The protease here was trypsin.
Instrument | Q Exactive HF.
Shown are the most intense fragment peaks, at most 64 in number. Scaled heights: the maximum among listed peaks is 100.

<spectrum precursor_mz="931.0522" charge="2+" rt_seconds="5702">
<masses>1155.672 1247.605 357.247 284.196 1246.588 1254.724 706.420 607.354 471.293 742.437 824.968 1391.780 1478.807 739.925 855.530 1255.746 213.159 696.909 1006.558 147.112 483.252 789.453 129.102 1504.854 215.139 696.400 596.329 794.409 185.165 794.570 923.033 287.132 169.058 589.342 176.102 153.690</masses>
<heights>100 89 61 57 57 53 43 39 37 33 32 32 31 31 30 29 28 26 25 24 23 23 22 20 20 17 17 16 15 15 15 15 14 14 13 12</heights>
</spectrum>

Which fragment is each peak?
129.102 y1-H2O
147.112 y1
185.165 a2
213.159 b2
215.139 internal TI
284.196 b3
357.247 y3
471.293 y4
589.342 b6-H2O
607.354 b6
696.400 y13^2
706.420 b7
739.925 y14^2
742.437 y7
789.453 y15^2
824.968 y16^2
855.530 y8
1006.558 b10
1155.672 y11
1254.724 y12
1391.780 y13
1478.807 y14
1504.854 b15

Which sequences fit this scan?
IVAVSHVSNVLGTINPIK (prob. 0.99)

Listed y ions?
y1, y3, y4, y7, y8, y11, y12, y13, y14, y15 and y16.

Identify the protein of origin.
Cysteine desulfurase (BATR1942_14260, A0ABM5M154), residues 165 to 182.